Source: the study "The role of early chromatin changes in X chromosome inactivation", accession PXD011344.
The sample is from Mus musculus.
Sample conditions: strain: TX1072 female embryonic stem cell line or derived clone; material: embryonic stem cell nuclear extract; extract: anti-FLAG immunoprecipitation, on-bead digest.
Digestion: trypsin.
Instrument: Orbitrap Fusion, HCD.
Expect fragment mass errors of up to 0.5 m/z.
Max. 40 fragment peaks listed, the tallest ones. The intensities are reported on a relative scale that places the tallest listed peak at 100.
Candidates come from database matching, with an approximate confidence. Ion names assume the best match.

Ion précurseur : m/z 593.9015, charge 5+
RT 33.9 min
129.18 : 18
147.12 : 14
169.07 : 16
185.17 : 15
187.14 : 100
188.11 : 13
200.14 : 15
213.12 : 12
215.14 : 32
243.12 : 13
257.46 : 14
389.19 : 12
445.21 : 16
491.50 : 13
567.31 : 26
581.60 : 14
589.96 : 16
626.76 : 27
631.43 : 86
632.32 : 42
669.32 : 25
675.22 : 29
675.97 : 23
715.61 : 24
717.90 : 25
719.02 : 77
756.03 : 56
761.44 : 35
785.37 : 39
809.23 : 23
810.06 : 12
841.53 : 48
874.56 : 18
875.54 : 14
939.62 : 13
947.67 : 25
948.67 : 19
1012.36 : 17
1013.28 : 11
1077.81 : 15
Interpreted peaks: 147.12 (y1); 389.19 (y3); 589.96 (y9^2); 947.67 (y15^2); 1012.36 (y16^2); 675.22 (y16^3); 1077.81 (y17^2); 719.02 (y17^3); 761.44 (y18^3); 785.37 (y19^3); 841.53 (y21^3); 215.14 (b2); 445.21 (b4); 187.14 (a2)
Peptide call: TLETPAAQMEGFLNRKHEWEAHNKK (99%)
Molecular formula: C130H201N39O39S
Calculated monoisotopic mass: 2964.4665 Da
Error: +1.6 ppm
Source protein: Spectrin beta chain, non-erythrocytic 1 (Sptbn1, Q62261)
Position in protein: 2191-2215
Organism: Mus musculus
Precursor neutral mass: 2964.471 Da